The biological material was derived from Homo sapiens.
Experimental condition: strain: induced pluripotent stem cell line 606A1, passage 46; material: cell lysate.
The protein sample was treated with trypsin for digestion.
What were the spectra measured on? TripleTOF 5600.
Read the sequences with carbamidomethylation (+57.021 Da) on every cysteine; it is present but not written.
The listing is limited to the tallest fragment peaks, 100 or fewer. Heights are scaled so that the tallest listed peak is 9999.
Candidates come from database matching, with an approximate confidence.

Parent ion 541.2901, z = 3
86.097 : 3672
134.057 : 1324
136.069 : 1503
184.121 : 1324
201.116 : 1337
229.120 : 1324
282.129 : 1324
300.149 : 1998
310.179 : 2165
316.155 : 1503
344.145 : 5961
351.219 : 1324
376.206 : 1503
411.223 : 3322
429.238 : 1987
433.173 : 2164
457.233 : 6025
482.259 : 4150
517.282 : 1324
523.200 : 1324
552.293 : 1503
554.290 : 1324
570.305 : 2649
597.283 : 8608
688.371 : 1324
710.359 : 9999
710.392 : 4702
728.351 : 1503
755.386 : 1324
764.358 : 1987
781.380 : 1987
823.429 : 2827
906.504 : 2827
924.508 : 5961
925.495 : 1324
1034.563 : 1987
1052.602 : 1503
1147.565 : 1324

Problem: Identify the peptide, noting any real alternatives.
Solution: IDDILQTLLDATYK 99%

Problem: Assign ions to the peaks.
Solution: 710.359 (y(6)); 597.283 (y(5)); 457.233 (b(4)); 344.145 (b(3)); 924.508 (y(8)); 482.259 (y(4)); 86.097 (immonium L/I); 411.223 (y(3)); 906.504 (y(8)-H2O); 570.305 (b(5)); 310.179 (y(2)); 1034.563 (y(9)-H2O); 316.155 (a(3)); 552.293 (b(5)-H2O); 229.120 (b(2)); 688.371 (y(12)-H2O 2+)

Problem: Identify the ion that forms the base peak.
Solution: Ion: y(6). m/z: 710.359. Corresponds to the last 6 residues (LDATYK), charge 1+.

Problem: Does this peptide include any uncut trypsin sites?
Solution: The peptide contains none.

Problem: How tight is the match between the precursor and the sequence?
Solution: The m/z calculates to 541.2943, so the error is -7.7 ppm.

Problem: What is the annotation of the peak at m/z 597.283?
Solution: The signal at m/z 597.283 is annotated y(5): the last 5 residues (DATYK), charge 1+.